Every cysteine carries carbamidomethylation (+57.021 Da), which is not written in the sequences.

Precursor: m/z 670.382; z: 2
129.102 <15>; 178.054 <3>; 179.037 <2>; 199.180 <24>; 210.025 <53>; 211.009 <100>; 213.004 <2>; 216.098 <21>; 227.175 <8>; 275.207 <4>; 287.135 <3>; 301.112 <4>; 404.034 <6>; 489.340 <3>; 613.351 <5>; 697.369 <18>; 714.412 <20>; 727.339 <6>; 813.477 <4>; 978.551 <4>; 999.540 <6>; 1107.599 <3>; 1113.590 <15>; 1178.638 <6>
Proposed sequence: IINGEVPDGLKGK
Est. probability: 0.90
Monoisotopic mass: 1338.7507 Da; Intensity explained: 28%; Bonds covered: 4 of 12; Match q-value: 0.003; Protein's organism: Pseudomonas putida; Precursor neutral mass: 1338.749 Da
Interpreted peaks:
129.102 <15> "y_1-H2O"; 178.054 <3> "?"; 179.037 <2> "?"; 199.180 <24> "a_2"; 210.025 <53> "?"; 211.009 <100> "?"; 213.004 <2> "?"; 216.098 <21> "?"; 227.175 <8> "b_2"; 275.207 <4> "?"; 287.135 <3> "?"; 301.112 <4> "NGE internal"; 404.034 <6> "?"; 489.340 <3> "?"; 613.351 <5> "?"; 697.369 <18> "?"; 714.412 <20> "y_7"; 727.339 <6> "?"; 813.477 <4> "y_8"; 978.551 <4> "?"; 999.540 <6> "y_10"; 1107.599 <3> "?"; 1113.590 <15> "y_11"; 1178.638 <6> "?"

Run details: The material is from Pseudomonas putida KT2440. Digest: trypsin. Analysis was carried out on LTQ Orbitrap XL.